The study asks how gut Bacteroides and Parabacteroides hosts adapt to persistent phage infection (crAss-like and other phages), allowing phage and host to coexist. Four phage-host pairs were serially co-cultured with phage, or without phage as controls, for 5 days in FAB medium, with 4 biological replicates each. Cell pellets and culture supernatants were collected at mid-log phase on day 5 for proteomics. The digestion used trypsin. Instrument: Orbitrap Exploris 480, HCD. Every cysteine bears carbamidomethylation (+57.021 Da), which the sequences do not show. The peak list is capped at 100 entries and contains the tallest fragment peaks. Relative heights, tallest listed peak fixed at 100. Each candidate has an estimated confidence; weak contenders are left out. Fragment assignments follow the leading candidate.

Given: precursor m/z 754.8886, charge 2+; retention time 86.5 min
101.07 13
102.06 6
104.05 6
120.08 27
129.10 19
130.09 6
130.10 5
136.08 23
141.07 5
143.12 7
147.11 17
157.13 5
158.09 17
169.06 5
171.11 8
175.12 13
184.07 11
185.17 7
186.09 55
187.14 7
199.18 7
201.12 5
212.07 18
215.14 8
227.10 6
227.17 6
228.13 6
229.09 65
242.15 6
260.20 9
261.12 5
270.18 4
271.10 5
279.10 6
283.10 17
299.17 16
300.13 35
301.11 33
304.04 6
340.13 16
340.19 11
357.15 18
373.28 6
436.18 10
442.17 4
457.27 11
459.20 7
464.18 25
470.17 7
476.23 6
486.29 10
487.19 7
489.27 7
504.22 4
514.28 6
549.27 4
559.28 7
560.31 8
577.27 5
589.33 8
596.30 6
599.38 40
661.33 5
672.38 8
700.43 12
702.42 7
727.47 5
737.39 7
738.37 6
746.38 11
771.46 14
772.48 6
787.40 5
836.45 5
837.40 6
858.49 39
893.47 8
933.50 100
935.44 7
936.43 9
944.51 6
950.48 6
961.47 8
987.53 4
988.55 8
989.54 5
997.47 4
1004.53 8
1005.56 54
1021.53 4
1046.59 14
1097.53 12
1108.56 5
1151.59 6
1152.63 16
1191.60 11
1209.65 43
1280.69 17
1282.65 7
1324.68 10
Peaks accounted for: 147.11 y1; 260.20 y2; 373.28 y3; 599.38 y5; 700.43 y6; 771.46 y7; 858.49 y8; 1005.56 y9; 1152.63 y10; 1209.65 y11; 1280.69 y12; 229.09 b2; 300.13 b3; 357.15 b4; 504.22 b5; 129.10 y1-H2O; 130.09 y1-NH3; 212.07 b2-NH3; 283.10 b3-NH3; 340.13 b4-NH3; 487.19 b5-NH3; 476.23 a5; 746.38 precursor-NH3²⁺; 340.19 internal PEL; 102.06 imm(E); 120.08 imm(F)
Candidate: NNAGFFSATPELLK, 99%
Monoisotopic mass: 1507.7671 Da | Precursor error: -2.9 ppm | Share of listed intensity explained: 42% | Observed mass: 1507.763 Da